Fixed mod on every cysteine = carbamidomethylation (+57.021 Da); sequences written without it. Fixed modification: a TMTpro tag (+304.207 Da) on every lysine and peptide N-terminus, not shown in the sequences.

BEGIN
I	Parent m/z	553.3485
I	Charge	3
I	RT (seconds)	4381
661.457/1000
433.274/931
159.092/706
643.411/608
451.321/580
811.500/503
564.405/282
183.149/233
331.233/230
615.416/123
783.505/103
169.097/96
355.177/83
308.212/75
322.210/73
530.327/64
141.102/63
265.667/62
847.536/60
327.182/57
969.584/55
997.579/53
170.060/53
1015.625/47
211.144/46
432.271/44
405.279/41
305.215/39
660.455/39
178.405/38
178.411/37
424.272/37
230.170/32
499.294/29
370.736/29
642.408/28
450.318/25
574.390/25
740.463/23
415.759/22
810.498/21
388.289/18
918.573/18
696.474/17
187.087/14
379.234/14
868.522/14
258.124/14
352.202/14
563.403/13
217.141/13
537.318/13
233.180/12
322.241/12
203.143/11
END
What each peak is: [(451.321, "y1"), (564.405, "y2"), (661.457, "y3"), (331.233, "y3^2"), (847.536, "y4"), (424.272, "y4^2"), (918.573, "y5"), (1015.625, "y6"), (433.274, "b1"), (530.327, "b2"), (643.411, "b3"), (740.463, "b4"), (811.500, "b5"), (997.579, "b6"), (415.759, "y4-NH3^2"), (405.279, "a1"), (615.416, "a3"), (783.505, "a5"), (969.584, "a6"), (141.102, "int(PA-CO)"), (169.097, "int(PA)"), (183.149, "int(PL-CO)"), (211.144, "int(PL)"), (258.124, "int(AW)"), (355.177, "int(PAW)"), (379.234, "int(PLPA)"), (159.092, "imm(W)"), (305.215, "tag ion")]
Call: QPLPAWPIK
Confidence in the match: confident
Formula: C68[13C]14H130N14[15N]4O17
Calculated mass: 1657.0212 Da
Error: +1.5 ppm
Bonds covered: 8 of 8
Protein: Lysosomal Pro-X carboxypeptidase (PRCP, P42785)
Position in protein: 299-307
Cleavage: one end was not made by the enzyme
Order not fixed by the main ion series: none

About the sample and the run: The material is from Homo sapiens. Sample details: strain: HCT116; material: cell lysate; extract: soluble fraction after 48-58 °C heat gradient; multiplexed treatments: water control, O-acetyl-ADP-ribose, ADP-ribose, nicotinamide, NAD, AMP (1 mM each). Proteolysis was carried out with trypsin. These are HCD spectra acquired on Orbitrap Fusion Lumos.